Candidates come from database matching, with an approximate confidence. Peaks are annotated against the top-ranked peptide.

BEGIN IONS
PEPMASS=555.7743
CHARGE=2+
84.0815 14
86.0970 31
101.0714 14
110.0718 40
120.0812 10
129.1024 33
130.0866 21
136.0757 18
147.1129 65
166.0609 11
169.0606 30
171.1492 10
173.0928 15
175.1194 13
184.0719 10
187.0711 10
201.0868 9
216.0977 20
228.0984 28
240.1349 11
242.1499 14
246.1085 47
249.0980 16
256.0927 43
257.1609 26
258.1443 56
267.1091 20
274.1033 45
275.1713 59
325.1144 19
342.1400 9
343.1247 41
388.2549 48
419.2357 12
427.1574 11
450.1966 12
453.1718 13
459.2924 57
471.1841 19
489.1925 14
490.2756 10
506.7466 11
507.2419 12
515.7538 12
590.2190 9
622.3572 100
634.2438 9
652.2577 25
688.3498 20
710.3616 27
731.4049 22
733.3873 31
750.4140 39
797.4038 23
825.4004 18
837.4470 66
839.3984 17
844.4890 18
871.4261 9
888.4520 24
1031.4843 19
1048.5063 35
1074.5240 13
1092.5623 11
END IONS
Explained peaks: y1 (147.1129); y2 (275.1713); y3 (388.2549); y4 (459.2924); y5 (622.3572); y6 (750.4140); y7 (837.4470); b2 (187.0711); b3 (274.1033); b5 (489.1925); b6 (652.2577); y1-H2O (129.1024); y1-NH3 (130.0866); y2-H2O (257.1609); y2-NH3 (258.1443); y6-NH3 (733.3873); b2-H2O (169.0606); b3-H2O (256.0927); b4-H2O (343.1247); b5-H2O (471.1841); b6-H2O (634.2438); a3 (246.1085); SQ internal (216.0977); IQ internal (242.1499); SQYA internal (450.1966); Imm-K-NH3 (84.0815); Imm-L/I (86.0970); Imm-Q (101.0714); Imm-Y (136.0757)
Leading candidate: [+27.9949]-TGSSQYAIQK (prob. 90%)
Mods: formylation on the N-terminus
Chemical formula: C47H75N13O18
Bonds covered: 8 of 9
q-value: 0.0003
Observed mass: 1109.534 Da
Order taken from the database: T1-G2

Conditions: This one is from Arabidopsis thaliana. The sample: strain: Col-0; material: root; treatment: biotin 150 µM, 1 h; extract: streptavidin pull-down of biotinylated proteins. The digestion used trypsin. These spectra were measured on Q Exactive HF. Note that fragments of known charge are reported as if singly charged.